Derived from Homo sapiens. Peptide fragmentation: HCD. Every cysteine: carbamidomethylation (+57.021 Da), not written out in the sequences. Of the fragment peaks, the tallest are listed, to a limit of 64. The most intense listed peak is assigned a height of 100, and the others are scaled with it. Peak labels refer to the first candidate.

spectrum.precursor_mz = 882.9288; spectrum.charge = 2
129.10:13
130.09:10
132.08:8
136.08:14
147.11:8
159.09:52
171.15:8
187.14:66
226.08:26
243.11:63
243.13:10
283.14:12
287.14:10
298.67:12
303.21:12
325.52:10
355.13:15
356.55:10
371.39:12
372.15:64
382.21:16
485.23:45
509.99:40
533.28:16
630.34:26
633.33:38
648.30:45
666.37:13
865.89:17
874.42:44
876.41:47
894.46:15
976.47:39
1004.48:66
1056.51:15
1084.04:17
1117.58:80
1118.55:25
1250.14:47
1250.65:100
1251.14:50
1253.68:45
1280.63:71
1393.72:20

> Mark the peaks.
129.10 (y1-H2O), 130.09 (y1-NH3), 136.08 (imm. Y), 147.11 (y1), 226.08 (b2-NH3), 243.11 (b2), 303.21 (y2), 355.13 (b3-NH3), 372.15 (b3), 485.23 (b4), 633.33 (y5), 648.30 (b5), 874.42 (precursor-NH3++), 876.41 (y7), 1004.48 (y8), 1280.63 (y10), 1393.72 (y11)

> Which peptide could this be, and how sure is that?
NQELYIQQDNSERK
Estimated confidence: 0.99

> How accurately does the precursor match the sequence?
The computed m/z is 882.9292; the error is therefore -0.4 ppm.